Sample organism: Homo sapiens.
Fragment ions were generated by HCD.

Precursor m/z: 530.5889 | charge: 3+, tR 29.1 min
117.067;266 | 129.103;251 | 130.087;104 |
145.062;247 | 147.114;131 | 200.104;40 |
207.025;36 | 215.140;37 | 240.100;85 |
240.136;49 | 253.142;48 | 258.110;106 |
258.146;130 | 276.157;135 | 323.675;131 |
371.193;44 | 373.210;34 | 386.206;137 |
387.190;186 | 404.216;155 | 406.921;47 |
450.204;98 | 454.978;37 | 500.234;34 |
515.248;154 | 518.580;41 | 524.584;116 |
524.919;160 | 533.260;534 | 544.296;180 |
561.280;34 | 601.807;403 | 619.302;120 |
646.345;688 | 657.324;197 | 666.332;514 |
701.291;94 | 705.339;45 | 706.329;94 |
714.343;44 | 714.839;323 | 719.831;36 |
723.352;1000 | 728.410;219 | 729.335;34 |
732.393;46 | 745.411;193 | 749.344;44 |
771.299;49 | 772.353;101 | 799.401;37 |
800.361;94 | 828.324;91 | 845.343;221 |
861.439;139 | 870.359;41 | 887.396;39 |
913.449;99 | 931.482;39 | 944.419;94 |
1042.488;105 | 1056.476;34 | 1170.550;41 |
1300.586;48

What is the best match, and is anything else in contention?
  GSNEDRGEVLEQEK (99%)

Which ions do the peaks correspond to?
117.07 -> a2; 129.10 -> y1-H2O; 130.09 -> y1-NH3; 145.06 -> b2; 147.11 -> y1; 240.10 -> EQ-H2O internal; 258.11 -> EQ internal; 258.15 -> y2-H2O; 276.16 -> y2; 323.68 -> y5 2+; 371.19 -> LEQ internal; 373.21 -> y6 2+; 386.21 -> y3-H2O; 387.19 -> y3-NH3; 404.22 -> y3; 500.23 -> LEQE internal; 515.25 -> y4-H2O; 524.58 -> prec-H2O 3+; 524.92 -> prec-H2O 3+ 13C; 533.26 -> y4; 544.30 -> y9 2+; 601.81 -> y10 2+; 646.35 -> y5; 657.32 -> y11-H2O 2+; 666.33 -> y11 2+; 714.34 -> y12-H2O 2+; 714.84 -> y12-NH3 2+; 723.35 -> y12 2+; 745.41 -> y6; 828.32 -> b8-NH3; 845.34 -> b8; 931.48 -> y8; 944.42 -> b9

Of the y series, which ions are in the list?
y1, y2, y3, y4, y5, y6, y8, y9, y10, y11 and y12.

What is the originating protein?
Polycomb group RING finger protein 2 (PCGF2, P35227), residues 109 to 122.

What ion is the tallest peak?
The ion y12 2+ gives the peak at m/z 723.352; it corresponds to the last 12 residues (NEDRGEVLEQEK), charge 2+.